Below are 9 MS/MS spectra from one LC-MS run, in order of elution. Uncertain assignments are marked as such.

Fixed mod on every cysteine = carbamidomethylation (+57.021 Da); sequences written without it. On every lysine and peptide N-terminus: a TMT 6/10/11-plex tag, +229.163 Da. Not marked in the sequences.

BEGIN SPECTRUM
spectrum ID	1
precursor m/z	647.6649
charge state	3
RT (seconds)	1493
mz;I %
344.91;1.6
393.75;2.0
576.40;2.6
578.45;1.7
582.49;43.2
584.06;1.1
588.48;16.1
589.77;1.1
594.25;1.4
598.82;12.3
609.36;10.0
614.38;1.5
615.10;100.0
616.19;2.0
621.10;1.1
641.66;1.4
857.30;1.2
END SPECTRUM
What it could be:
  KAQS[+79.9663]SDS[+79.9663]SKR (confidence 0.15)
  KAQSS[+79.9663]DS[+79.9663]SKR (confidence 0.15)
  KAQS[+79.9663]SDSS[+79.9663]KR (confidence 0.10)
  KAQSSDS[+79.9663]S[+79.9663]KR (confidence 0.10)
Same sequence; the site is what is uncertain.
Identified fragments (best match): 615.10 precursor-98^3

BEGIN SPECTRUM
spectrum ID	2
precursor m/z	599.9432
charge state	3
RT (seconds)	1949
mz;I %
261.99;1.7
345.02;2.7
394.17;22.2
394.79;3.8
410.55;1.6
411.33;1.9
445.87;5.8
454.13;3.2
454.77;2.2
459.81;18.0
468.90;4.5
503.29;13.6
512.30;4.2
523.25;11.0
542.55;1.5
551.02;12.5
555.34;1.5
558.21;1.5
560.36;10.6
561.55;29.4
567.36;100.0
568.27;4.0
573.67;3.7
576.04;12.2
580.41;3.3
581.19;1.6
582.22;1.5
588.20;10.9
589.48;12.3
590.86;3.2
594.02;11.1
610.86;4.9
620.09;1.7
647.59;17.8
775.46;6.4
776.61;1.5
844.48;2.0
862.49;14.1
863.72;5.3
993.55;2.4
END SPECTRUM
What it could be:
  SHS[+79.9663]PSMSQSGSQLR (confidence 0.85)
  S[+79.9663]HSPSMSQSGSQLR (confidence 0.10)
Same sequence; the site is what is uncertain.
Identified fragments (best match): 394.17 b5-18^2; 459.81 b6-18^2; 468.90 b6^2; 503.29 y4; 512.30 b7^2; 523.25 b3-98; 560.36 y5; 567.36 precursor-98^3; 576.04 b8^2; 580.41 y11-18^2; 589.48 y11^2; 594.02 precursor-18^3; 610.86 b9-18^2; 775.46 y7; 776.61 y7 isotope; 862.49 y8; 993.55 y9

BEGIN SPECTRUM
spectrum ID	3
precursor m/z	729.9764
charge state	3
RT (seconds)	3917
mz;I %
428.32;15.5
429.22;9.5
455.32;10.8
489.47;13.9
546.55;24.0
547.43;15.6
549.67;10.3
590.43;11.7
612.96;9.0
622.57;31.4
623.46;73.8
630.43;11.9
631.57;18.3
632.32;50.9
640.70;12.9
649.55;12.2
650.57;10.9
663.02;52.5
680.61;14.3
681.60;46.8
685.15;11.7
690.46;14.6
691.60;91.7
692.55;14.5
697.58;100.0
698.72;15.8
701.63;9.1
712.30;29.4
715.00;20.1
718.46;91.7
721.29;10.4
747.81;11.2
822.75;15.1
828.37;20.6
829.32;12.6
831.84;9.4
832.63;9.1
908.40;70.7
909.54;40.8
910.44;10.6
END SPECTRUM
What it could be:
  HGS[+79.9663]LSADDSTPDTS[+79.9663]PGVR (confidence 0.30)
  HGSLS[+79.9663]ADDSTPDTS[+79.9663]PGVR (confidence 0.30)
Same sequence; the site is what is uncertain.
Identified fragments (best match): 428.32 y4; 489.47 b7^2; 590.43 b9^2; 640.70 b10^2 or b11-98^2; 697.58 precursor-98^3; 831.84 b14-98^2; 908.40 y8; 909.54 y8 isotope

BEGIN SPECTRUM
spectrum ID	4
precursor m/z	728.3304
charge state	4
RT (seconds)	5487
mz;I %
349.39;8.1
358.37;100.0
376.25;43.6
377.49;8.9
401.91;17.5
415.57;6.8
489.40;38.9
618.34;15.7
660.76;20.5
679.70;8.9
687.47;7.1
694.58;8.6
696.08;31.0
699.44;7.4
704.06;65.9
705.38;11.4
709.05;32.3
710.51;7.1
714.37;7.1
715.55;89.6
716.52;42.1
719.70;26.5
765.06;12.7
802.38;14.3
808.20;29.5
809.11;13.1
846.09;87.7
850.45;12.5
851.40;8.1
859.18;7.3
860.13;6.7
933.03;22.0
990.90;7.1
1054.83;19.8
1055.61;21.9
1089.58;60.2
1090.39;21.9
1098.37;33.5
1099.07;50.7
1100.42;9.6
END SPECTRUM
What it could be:
  RHSWHDEDDET[+79.9663]FDESPELK (confidence 0.70)
  RHS[+79.9663]WHDEDDETFDESPELK (confidence 0.20)
  RHSWHDEDDETFDES[+79.9663]PELK (confidence 0.10)
Same sequence; the site is what is uncertain.
Identified fragments (best match): 376.25 y1; 401.91 y5^2; 489.40 y2; 618.34 y3; 660.76 b13^3; 704.06 precursor-98^4; 715.55 y4; 716.52 y4 isotope; 765.06 b16^3; 802.38 y5; 808.20 b17^3; 846.09 b18^3; 850.45 b11-18^2; 933.03 b12^2; 1054.83 b14^2; 1089.58 b15-18^2; 1098.37 b15^2

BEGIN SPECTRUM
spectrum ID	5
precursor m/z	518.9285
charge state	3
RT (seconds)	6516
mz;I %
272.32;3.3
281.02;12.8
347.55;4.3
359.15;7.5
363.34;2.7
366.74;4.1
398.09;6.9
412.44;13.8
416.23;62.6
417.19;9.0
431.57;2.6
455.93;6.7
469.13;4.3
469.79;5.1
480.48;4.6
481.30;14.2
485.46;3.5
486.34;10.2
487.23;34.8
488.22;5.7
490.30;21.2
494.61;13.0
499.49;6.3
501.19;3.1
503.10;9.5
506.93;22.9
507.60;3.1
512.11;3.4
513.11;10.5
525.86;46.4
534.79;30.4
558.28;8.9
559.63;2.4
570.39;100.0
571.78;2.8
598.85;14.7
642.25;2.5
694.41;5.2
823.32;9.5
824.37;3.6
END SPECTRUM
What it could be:
  AS[+79.9663]LLESSAAGSPR (confidence 0.98)
Identified fragments: 359.15 y3; 366.74 y8^2; 398.09 y4-18; 416.23 y4; 417.19 y4 isotope; 469.13 y5-18; 487.23 y5; 488.22 y5 isotope; 490.30 b7-18^2; 513.11 precursor-18^3; 525.86 b8-18^2; 534.79 b8^2; 558.28 y6; 570.39 b9^2; 598.85 b10^2; 694.41 b4; 823.32 b5; 824.37 b5 isotope

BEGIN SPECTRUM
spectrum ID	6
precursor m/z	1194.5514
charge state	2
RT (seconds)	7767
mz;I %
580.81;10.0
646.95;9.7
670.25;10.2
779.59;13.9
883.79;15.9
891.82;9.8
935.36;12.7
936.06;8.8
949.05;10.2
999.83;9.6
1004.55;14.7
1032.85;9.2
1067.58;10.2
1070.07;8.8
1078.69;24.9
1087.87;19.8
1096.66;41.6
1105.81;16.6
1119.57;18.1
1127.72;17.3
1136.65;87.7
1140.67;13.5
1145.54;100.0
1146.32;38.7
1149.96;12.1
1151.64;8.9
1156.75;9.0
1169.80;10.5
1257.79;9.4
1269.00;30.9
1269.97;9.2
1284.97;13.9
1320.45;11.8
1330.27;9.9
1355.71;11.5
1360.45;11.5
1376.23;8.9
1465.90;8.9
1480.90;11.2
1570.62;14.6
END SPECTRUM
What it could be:
  LDHALSS[+79.9663]PSS[+79.9663]PCEEIK (confidence 0.70)
  LDHALSS[+79.9663]PS[+79.9663]SPCEEIK (confidence 0.10)
  LDHALS[+79.9663]SPSS[+79.9663]PCEEIK (confidence 0.05)
Same sequence; the site is what is uncertain.
Identified fragments (best match): 779.59 b5; 1004.55 y6; 1119.57 b9-98; 1145.54 precursor-98^2; 1257.79 y9-98; 1355.71 y9

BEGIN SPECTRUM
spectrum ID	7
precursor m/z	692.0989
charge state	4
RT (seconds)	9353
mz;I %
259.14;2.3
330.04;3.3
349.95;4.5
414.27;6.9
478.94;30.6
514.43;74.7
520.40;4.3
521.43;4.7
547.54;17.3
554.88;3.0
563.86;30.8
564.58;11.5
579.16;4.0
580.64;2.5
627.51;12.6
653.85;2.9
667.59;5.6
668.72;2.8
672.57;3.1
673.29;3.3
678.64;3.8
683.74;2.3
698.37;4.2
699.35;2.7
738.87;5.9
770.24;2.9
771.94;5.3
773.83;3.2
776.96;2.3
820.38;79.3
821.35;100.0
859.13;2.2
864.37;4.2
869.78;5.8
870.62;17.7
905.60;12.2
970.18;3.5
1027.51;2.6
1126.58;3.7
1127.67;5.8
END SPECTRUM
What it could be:
  ASPAAAEEAVPEWASCLKS[+79.9663]PR (confidence 0.75)
  ASPAAAEEAVPEWAS[+79.9663]CLKSPR (confidence 0.15)
Same sequence; the site is what is uncertain.
Identified fragments (best match): 478.94 b8^2; 514.43 b9^2; 547.54 y11^3; 554.88 b10-18^2; 563.86 b10^2; 627.51 b5; 820.38 y11^2; 821.35 y12-98^2; 905.60 y13^2; 970.18 y14^2; 1027.51 b9; 1126.58 b10

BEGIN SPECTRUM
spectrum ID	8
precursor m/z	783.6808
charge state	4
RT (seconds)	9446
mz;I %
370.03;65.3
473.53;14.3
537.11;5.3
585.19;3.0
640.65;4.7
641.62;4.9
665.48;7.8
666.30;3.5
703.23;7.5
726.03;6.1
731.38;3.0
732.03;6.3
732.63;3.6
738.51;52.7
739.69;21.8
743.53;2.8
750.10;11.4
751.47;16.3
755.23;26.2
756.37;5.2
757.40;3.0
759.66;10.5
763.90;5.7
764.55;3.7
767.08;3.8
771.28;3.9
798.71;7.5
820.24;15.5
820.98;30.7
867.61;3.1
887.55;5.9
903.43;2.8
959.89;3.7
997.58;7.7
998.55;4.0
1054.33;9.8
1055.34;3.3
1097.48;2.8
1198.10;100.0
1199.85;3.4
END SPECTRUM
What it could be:
  KQSTEPS[+79.9663]IVMPSIGLSAEPPAPK (confidence 0.50)
  KQSTEPSIVMPS[+79.9663]IGLSAEPPAPK (confidence 0.20)
  KQS[+79.9663]TEPSIVMPSIGLSAEPPAPK (confidence 0.10)
  KQST[+79.9663]EPSIVMPSIGLSAEPPAPK (confidence 0.05)
Same sequence; the site is what is uncertain.
Identified fragments (best match): 370.03 y5^2; 473.53 y2; 641.62 y4; 738.51 y5; 739.69 y5 isotope; 755.23 b9^2; 759.66 precursor-98^4; 820.24 b11-98^2; 867.61 y6; 997.58 b14^2; 1054.33 b15^2; 1198.10 b18^2

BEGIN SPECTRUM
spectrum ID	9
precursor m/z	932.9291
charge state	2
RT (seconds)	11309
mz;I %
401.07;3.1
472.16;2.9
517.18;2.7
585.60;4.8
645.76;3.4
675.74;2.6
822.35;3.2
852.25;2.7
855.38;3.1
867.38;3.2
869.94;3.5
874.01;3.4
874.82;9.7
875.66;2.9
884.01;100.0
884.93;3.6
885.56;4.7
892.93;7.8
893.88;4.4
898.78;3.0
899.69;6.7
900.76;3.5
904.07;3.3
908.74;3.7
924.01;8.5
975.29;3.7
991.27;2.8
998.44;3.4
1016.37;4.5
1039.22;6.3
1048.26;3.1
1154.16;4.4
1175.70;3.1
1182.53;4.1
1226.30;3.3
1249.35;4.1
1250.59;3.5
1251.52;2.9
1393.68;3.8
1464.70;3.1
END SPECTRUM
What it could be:
  SMS[+79.9663]SAFCSLLAPER (confidence 0.50)
  S[+79.9663]MSSAFCSLLAPER (confidence 0.35)
Same sequence; the site is what is uncertain.
Identified fragments (best match): 401.07 y3; 472.16 y4; 517.18 b3-98; 822.35 b6-98; 884.01 precursor-98^2; 924.01 precursor-18^2; 1182.53 b9-98; 1393.68 b10; 1464.70 b11

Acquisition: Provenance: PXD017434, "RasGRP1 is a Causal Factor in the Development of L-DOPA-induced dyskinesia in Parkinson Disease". Sample source (organism): Mus musculus. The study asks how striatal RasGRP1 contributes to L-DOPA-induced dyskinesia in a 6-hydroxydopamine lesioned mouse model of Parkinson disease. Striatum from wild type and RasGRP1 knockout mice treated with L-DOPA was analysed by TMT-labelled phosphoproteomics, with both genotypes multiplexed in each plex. The sample: material: striatum; treatment: L-DOPA; extract: phosphopeptide enrichment (Fe-NTA). Proteins were digested with trypsin. Instrument: Orbitrap Fusion, CID. Fragment tolerance: 0.5 m/z.